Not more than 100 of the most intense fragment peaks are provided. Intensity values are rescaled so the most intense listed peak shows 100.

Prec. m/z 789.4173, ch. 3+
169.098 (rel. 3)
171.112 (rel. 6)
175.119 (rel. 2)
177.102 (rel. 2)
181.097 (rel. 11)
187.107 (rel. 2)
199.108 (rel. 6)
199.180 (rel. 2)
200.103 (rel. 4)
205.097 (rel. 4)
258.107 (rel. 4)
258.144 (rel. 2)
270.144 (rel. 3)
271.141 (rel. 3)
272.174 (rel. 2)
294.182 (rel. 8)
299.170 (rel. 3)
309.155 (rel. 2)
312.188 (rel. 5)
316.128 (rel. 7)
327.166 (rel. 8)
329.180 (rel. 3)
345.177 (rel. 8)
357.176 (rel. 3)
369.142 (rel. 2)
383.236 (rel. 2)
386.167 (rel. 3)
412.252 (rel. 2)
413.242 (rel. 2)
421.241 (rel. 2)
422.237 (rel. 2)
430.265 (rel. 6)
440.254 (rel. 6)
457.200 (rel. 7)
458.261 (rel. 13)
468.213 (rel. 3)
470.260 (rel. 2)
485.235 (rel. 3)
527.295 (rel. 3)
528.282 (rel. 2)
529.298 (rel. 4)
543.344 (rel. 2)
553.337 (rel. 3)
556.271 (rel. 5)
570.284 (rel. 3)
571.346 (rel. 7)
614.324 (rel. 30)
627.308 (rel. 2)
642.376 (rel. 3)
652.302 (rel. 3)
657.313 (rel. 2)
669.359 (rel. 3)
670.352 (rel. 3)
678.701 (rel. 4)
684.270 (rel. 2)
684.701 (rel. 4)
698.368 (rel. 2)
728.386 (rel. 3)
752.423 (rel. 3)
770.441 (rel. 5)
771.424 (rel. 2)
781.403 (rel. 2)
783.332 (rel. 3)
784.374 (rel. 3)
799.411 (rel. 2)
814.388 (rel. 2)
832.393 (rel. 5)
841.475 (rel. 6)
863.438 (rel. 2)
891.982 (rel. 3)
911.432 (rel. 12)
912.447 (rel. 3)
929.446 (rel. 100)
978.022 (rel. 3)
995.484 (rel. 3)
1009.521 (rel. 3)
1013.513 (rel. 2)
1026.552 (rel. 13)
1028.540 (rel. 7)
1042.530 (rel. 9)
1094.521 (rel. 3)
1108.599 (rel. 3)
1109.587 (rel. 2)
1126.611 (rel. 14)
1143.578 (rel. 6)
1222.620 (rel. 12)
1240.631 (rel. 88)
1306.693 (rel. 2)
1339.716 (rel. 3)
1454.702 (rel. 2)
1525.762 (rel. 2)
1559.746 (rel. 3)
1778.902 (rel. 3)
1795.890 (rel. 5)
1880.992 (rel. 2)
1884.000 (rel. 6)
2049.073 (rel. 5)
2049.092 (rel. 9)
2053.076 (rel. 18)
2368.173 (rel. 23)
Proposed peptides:
#1 IGSSLIAQAADVPTLPW[+31.9898]SGSHVK - 90%
PTMs: dioxidation on W17; Calculated monoisotopic mass: 2365.2278 Da; Precursor mass error: +1.0 ppm; Measured neutral mass: 2365.230 Da; Residues the ladder does not order: I1-G2, A10-D11, G19-S20, H21-K23
Annotated peaks:
929.446: y8
1240.631: y11
614.324: y6
1126.611: b12
458.261: b5
1222.620: y11-H2O
911.432: y8-H2O
181.097: int PT-H2O
1042.530: y9
327.166: b4-H2O
345.177: b4
316.128: int PW[+31.9898]
571.346: b6
1143.578: y10
430.265: a5
171.112: b2
199.108: int PT
841.475: b9
440.254: b5-H2O
1795.890: y17
832.393: y7
770.441: b8
258.107: int AAD
200.103: int AQ
1009.521: b11-H2O
1108.599: b12-H2O
527.295: y5
271.141: int AQA
670.352: y12^2+
553.337: b6-H2O
386.167: int QAAD
357.176: int AADV
752.423: b8-H2O
642.376: b7
1109.587: b12-NH3
258.144: b3
684.270: int PW[+31.9898]SGSH
814.388: y7-H2O
383.236: y3
1525.762: y14
1306.693: b14-H2O

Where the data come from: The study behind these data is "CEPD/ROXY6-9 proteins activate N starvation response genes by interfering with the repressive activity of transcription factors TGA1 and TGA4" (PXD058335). Source organism: Arabidopsis thaliana. Conditions of this sample: strain: Col-0; material: root; treatment: biotin 150 µM, 1 h; extract: streptavidin pull-down of biotinylated proteins. Protease: trypsin. The mass spectrometer used for acquisition was Q Exactive HF. Fragments with a clear isotope pattern were recalculated as singly charged ions.